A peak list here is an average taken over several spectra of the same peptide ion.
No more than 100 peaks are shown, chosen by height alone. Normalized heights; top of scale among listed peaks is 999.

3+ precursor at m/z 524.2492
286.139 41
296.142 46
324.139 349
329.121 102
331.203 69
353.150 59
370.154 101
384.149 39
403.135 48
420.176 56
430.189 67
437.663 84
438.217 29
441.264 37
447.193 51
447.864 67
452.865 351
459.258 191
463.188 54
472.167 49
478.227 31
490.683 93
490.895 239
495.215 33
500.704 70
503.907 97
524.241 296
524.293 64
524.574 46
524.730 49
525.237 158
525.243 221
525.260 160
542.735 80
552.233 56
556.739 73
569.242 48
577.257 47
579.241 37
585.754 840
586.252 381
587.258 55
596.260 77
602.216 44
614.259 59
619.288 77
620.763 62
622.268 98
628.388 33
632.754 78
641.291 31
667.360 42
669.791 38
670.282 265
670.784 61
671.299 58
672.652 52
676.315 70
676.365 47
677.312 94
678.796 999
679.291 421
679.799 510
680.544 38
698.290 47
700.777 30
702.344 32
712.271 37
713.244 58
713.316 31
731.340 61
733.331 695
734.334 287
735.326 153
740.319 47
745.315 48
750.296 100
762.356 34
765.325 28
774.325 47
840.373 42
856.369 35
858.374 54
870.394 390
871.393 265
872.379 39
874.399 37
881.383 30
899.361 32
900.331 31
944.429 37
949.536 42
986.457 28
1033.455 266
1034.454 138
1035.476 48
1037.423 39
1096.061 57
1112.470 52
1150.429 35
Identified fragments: 331.203 is y3 +VGR | 459.258 is y4 +Q | 619.288 is y5 +C[Carbamidomethyl] | 676.315 is y6 +G | 733.331 is y7 +G | 870.394 is y8 +H | 1033.455 is y9 +Y | 585.754 is y10^2 +H | 678.796 is y11^2 +W | 452.865 is y11^3 | 735.326 is y12^2 +I | 1112.470 is b9 | 556.739 is b9^2 | 620.763 is b10^2 +Q | 670.282 is b11^2 +V | 577.257 is y10-NH3^2 | 524.241 is precursor^3 | 296.142 is int. WH-CO | 324.139 is int. WH | 403.135 is int. GGC[Carbamidomethyl]Q | 524.574 is precursor^3 13C | 586.252 is y10^2 13C | 670.784 is b11^2 13C | 679.291 is y11^2 13C | 679.799 is y11^2 13C2 | 734.334 is y7 13C | 871.393 is y8 13C | 1034.454 is y9 13C
Shortlist:
#1 TIWHYHGGC[Carbamidomethyl]QVGR - firm, 99%
Modifications: carbamidomethylation on C9
Backbone bonds with an ion: 11 of 12
Stretches of unproven order: G12-R13

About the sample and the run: The sample derives from Zea mays. Fragmentation type: CID.